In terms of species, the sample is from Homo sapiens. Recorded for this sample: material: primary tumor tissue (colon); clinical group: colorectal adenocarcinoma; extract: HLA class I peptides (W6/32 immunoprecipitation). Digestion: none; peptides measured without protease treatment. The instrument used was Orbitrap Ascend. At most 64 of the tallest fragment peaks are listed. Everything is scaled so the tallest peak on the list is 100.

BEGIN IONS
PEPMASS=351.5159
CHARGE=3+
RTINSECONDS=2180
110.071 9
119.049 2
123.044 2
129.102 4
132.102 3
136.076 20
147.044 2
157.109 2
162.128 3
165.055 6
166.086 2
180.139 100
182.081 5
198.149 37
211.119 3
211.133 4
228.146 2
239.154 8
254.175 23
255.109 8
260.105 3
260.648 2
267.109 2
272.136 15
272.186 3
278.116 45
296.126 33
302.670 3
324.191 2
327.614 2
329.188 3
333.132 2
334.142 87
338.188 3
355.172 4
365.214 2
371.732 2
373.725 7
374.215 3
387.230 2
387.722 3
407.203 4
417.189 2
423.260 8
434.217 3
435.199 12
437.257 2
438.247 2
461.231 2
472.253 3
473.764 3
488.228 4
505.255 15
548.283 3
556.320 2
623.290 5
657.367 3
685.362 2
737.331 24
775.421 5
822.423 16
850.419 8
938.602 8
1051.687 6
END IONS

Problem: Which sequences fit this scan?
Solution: DRYLARQM
Certainty: 99%

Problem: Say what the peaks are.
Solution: 278.116 -> y_2+ +QM; 434.217 -> y_3+ +R; 505.255 -> y_4+ +A; 272.136 -> b_2+ +DR; 435.199 -> b_3+ +Y; 548.283 -> b_4+ +L; 775.421 -> b_6+ +AR; 260.105 -> y_2-H2O+; 488.228 -> y_4-NH3+; 255.109 -> b_2-NH3+; 417.189 -> b_3-H2O+; 407.203 -> a_3+; 136.076 -> Imm-Y

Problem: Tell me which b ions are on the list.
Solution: b2, b3, b4 and b6.